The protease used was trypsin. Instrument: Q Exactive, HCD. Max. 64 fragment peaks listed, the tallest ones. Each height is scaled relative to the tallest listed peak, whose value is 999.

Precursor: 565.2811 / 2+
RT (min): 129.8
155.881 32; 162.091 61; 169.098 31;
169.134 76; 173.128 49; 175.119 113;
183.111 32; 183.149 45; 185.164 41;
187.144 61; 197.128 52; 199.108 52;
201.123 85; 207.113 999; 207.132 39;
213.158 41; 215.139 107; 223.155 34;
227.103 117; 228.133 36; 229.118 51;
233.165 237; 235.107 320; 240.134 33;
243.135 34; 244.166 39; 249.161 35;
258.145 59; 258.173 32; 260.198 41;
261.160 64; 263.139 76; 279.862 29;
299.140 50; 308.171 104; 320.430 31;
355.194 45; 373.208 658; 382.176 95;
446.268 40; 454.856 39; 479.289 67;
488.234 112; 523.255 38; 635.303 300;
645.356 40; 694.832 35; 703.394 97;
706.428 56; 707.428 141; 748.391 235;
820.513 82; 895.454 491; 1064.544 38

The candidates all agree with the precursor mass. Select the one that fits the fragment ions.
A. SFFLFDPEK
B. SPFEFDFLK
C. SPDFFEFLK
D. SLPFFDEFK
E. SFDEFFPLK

A, namely SFFLFDPEK. Totals of matched b and y ions: 7 for A, 1 for B, 1 for C, 1 for D and 3 for E.

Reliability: 0.99
Peak labels: y(3) (373.208); y(4) (488.234); y(5) (635.303); y(6) (748.391); y(7) (895.454); b(2) (235.107); b(3) (382.176); y(2)-H2O (258.145); y(3)-H2O (355.194); a(2) (207.113); PE-CO internal (199.108); PE internal (227.103); FL-CO internal (233.165); FL internal (261.160); FLFD internal (523.255)